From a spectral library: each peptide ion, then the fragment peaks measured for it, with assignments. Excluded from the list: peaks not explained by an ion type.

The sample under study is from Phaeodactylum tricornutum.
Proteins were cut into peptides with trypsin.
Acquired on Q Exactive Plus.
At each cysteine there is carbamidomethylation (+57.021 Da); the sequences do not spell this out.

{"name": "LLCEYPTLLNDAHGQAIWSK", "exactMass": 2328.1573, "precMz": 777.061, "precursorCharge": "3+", "data": [[1650.859, 11, "y15"], [1339.676, 20, "y12"], [1226.590, 28, "y11"], [1048.523, 14, "b18^2"], [997.526, 22, "y9"], [926.480, 20, "y8"], [907.461, 14, "y16^2"], [825.930, 48, "y15^2"], [817.412, 14, "y15-17^2"], [789.424, 28, "y7"], [768.883, 10, "y14-17^2"], [604.340, 12, "y5"], [453.142, 35, "int. CEY"], [420.223, 44, "y3"], [403.161, 16, "int. LCE"], [387.205, 26, "b3"], [312.190, 16, "int. PTL"], [294.180, 18, "int. PTL-18"], [234.144, 39, "y2"], [227.175, 42, "b2"], [216.134, 12, "y2-18"], [199.180, 100, "a2"]]}
Confidence in the match: 0.99

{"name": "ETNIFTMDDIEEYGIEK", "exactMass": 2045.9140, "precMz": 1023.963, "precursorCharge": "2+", "data": [[1589.697, 74, "y13"], [1571.686, 12, "y13-18"], [1442.631, 68, "y12"], [1341.588, 36, "y11"], [1210.545, 41, "y10"], [1095.514, 22, "y9"], [980.489, 21, "y8"], [867.409, 29, "y7"], [738.365, 33, "y6"], [609.323, 50, "y5"], [458.223, 26, "b4"], [446.260, 46, "y4"], [440.210, 32, "b4-18"], [430.228, 29, "a4"], [345.139, 94, "b3"], [329.181, 9, "int. TNI"], [327.128, 100, "b3-18"], [276.154, 18, "y2"], [261.158, 9, "int. IF"], [258.144, 23, "y2-18"], [231.095, 19, "b2"], [228.134, 20, "int. NI"], [216.096, 18, "int. TN"], [213.086, 38, "b2-18"], [200.139, 37, "int. NI-28"], [171.112, 11, "int. GI"], [147.112, 26, "y1"], [143.117, 14, "int. GI-28"]]}
Confidence in the match: 0.99

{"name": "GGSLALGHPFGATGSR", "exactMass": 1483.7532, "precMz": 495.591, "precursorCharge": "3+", "data": [[986.476, 4, "y10"], [792.396, 100, "y8"], [775.372, 4, "y8-17"], [774.386, 4, "y8-18"], [695.343, 14, "y7"], [585.802, 12, "y12^2"], [550.283, 9, "y11^2"], [548.277, 16, "y6"], [493.740, 5, "y10^2"], [465.229, 4, "y9^2"], [456.226, 8, "y9-18^2"], [420.218, 4, "y4"], [396.702, 9, "y8^2"], [379.207, 14, "int. ALGH"], [368.191, 3, "b5-18"], [308.170, 14, "int. LGH"], [297.154, 5, "b4-18"], [235.119, 6, "int. HP"], [202.081, 13, "b3"], [201.123, 9, "int. SL"], [195.087, 22, "int. GH"], [185.128, 5, "int. LA"], [184.071, 6, "b3-18"], [183.112, 4, "int. SL-18"], [175.118, 14, "y1"], [174.086, 3, "a3"], [173.128, 28, "int. SL-28"], [167.092, 24, "int. GH-28"], [157.133, 7, "int. LA-28"], [120.081, 16, "imm(F)"], [115.050, 4, "b2"], [110.071, 48, "imm(H)"]]}
Confidence in the match: 0.99